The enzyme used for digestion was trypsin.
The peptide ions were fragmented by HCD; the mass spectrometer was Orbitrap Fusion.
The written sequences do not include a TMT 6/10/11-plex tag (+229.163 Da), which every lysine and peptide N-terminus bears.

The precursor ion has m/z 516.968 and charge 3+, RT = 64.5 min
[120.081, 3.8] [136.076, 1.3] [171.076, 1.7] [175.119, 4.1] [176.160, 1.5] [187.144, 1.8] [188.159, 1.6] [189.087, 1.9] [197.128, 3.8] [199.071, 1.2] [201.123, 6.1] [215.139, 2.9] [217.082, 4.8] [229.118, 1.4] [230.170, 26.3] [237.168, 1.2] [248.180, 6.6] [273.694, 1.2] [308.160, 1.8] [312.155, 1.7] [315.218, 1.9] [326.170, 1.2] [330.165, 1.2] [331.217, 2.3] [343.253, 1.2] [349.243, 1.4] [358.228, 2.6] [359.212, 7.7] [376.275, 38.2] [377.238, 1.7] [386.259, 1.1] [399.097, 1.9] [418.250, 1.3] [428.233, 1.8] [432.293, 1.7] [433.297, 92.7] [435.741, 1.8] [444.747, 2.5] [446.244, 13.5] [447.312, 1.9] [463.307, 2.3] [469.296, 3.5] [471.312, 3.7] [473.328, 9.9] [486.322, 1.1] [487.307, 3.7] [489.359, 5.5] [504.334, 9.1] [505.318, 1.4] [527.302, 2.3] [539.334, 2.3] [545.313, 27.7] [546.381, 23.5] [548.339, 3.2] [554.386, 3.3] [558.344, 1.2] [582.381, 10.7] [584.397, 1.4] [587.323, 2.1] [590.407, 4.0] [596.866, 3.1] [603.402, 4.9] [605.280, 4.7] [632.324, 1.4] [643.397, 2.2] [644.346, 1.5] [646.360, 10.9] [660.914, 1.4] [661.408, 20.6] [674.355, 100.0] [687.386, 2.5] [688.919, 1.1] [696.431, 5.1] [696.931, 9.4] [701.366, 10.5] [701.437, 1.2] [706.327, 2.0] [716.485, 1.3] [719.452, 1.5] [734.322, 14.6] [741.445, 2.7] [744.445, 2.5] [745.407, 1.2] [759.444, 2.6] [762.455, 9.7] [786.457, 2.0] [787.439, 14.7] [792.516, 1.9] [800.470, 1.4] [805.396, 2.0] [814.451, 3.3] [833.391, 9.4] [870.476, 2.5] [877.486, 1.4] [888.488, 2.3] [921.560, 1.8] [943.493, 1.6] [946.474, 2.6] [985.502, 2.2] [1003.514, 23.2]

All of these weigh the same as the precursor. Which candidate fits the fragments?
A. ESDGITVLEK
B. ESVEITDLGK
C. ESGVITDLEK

B. Number of matched b and y ions: 4 for A, 13 for B and 4 for C.

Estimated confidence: 99%
Peak assignments: 187.144 internal IT-28, 189.087 internal TD-28, 197.128 internal IT-18, 199.071 internal TD-18, 201.123 internal VE-28, 215.139 internal IT, 217.082 internal TD, 229.118 internal VE, 230.170 tag ion, 273.694 y(3)(2+), 312.155 internal ITD-18, 330.165 internal ITD, 331.217 a(1), 359.212 b(1), 376.275 y(1), 418.250 a(2), 428.233 b(2)-18, 433.297 y(2), 446.244 b(2), 527.302 b(3)-18, 545.313 b(3), 546.381 y(3), 643.397 y(4)-18, 646.360 a(4), 661.408 y(4), 674.355 b(4), 744.445 y(5)-18, 759.444 a(5), 762.455 y(5), 787.439 b(5), 870.476 b(6)-18, 888.488 b(6), 985.502 b(7)-18, 1003.514 b(7)